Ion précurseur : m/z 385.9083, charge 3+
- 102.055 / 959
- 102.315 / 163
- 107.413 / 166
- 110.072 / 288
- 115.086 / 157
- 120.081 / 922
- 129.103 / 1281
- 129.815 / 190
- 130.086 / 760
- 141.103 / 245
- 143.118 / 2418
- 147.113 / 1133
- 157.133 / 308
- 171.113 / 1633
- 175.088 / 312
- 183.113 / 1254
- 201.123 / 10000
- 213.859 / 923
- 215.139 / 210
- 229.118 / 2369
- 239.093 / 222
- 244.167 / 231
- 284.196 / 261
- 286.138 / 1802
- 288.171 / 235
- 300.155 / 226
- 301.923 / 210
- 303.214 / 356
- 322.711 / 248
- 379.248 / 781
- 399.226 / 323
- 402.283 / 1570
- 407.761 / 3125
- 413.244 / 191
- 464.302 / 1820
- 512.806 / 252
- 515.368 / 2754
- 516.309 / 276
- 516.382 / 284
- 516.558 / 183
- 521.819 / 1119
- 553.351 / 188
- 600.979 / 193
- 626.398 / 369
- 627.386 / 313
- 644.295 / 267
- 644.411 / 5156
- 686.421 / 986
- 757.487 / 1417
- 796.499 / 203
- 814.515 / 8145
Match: LDIGLELVRK
Posterior probability: 99%
Modified residues: none | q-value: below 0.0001 | Protein: Tudor and KH domain-containing protein (Tdrkh, Q80VL1) | Protein's organism: Mus musculus | Measured neutral mass: 1154.703 Da
Ions assigned: 102.06 imm(E), 129.10 y1-H2O, 130.09 y1-NH3, 143.12 internal-IG-CO, 147.11 y1, 171.11 internal-IG, 201.12 a2, 229.12 b2, 284.20 internal-IGL, 286.14 internal-DIG, 300.16 internal-GLE, 303.21 y2, 322.71 y5(2+), 379.25 y6(2+), 399.23 b4, 402.28 y3, 407.76 y7(2+), 464.30 y8(2+), 512.81 y9-H2O(2+), 515.37 y4, 521.82 y9(2+), 626.40 y5-H2O, 627.39 y5-NH3, 644.41 y5, 757.49 y6, 796.50 y7-H2O, 814.52 y7

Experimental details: The sample was obtained from Mus musculus. Sample conditions: strain: C57BL/10J; extract: SDS lysate, MED FASP LysC and trypsin digest. The digesting enzyme was trypsin. The spectra come from Q Exactive HF, and fragmentation was by HCD.